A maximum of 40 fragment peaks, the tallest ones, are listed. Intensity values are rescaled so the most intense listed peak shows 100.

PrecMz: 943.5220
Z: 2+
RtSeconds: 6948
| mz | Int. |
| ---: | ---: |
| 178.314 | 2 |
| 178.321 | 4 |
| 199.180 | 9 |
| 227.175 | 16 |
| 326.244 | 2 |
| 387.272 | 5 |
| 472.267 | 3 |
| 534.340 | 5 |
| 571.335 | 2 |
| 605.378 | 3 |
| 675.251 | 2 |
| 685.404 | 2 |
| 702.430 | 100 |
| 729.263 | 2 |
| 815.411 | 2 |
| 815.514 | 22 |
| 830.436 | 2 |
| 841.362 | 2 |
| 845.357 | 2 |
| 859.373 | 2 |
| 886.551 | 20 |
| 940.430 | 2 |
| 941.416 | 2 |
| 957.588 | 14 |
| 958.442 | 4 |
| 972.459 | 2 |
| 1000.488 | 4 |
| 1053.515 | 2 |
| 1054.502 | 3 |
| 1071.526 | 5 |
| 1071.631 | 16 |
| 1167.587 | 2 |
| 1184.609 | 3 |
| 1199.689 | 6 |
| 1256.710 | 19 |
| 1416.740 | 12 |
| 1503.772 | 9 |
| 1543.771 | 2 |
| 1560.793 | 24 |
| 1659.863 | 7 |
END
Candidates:
#1 LLVGSC(cam)GQNAALPAFRVL, 0.99
Modifications: carbamidomethylation on C6 | Monoisotopic mass: 1885.0244 Da | Share of listed intensity explained: 93% | Cleavages seen: 14 of 17 | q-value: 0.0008 | Organism: Homo sapiens | Measured neutral mass: 1885.029 Da | Residues whose order the peaks leave open: R16-L18
Marked peaks: a2 at 199.180, b2 at 227.175, b3 at 326.244, y3 at 387.272, int(PAFR) at 472.267, y4 at 534.340, int(PAFRV) at 571.335, y5 at 605.378, y6-NH3 at 685.404, y6 at 702.430, b8 at 815.411, y7 at 815.514, y16(2+) at 830.436, y8 at 886.551, y9 at 957.588, b10 at 1000.488, b11-H2O at 1053.515, b11-NH3 at 1054.502, b11 at 1071.526, y10 at 1071.631, b12-NH3 at 1167.587, b12 at 1184.609, y11 at 1199.689, y12 at 1256.710, y13 at 1416.740, y14 at 1503.772, y15-NH3 at 1543.771, y15 at 1560.793, y16 at 1659.863

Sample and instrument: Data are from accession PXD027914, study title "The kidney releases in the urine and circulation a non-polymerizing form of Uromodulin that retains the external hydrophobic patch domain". Taxonomy: Homo sapiens. Conditions of this sample: method: Orbitrap Fusion Lumos, chymotrypsin digest, EThcD. The digesting enzyme was chymotrypsin. Fragment ions were generated by HCD.